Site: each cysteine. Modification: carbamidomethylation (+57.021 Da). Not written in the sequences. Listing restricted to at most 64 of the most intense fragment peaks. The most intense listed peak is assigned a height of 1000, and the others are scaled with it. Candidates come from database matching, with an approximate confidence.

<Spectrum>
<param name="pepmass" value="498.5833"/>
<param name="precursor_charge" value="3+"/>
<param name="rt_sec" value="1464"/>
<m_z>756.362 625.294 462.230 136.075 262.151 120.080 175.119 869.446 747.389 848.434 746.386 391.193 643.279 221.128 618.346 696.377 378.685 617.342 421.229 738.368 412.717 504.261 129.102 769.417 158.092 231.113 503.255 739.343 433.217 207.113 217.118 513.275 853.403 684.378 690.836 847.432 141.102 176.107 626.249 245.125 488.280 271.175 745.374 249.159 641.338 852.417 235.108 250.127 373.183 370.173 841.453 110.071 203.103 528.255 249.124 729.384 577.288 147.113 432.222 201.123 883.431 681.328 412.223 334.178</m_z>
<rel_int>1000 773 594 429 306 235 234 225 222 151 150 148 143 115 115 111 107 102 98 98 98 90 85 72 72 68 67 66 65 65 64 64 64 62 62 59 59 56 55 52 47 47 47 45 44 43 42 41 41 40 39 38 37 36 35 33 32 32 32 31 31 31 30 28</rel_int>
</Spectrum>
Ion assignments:
175.119 y1
262.151 y2
391.193 y3
462.230 y4
625.294 y5
853.403 y7
513.275 b5
641.338 b6
756.362 b7
378.685 b7 2+
869.446 b8
158.092 y1-NH3
245.125 y2-NH3
373.183 y3-H2O
739.343 b7-NH3
370.173 b7-NH3 2+
852.417 b8-NH3
841.453 a8
207.113 int. YA-CO
235.108 int. YA
136.075 imm(Y)
ID: LGRGEQDLYAESR
Match confidence: confident, 99%
Chemical formula: C62H100N20O23; Calculated mass: 1492.7270 Da; Mass error: +0.7 ppm; Cleavages seen: 8 of 12; Protein match: Aquarius, putative (TGME49_314410, S8G2P7); Protein positions: 1270-1282; Taxon: Toxoplasma gondii; Neutral mass: 1492.728 Da

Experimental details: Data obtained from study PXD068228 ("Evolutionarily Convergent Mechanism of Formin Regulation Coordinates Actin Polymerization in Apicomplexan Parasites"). Taxon: Toxoplasma gondii ME49. The sample: strain: ME49; extract: in-gel tryptic digest. The digest was prepared with trypsin. The peptides were measured on Orbitrap Eclipse.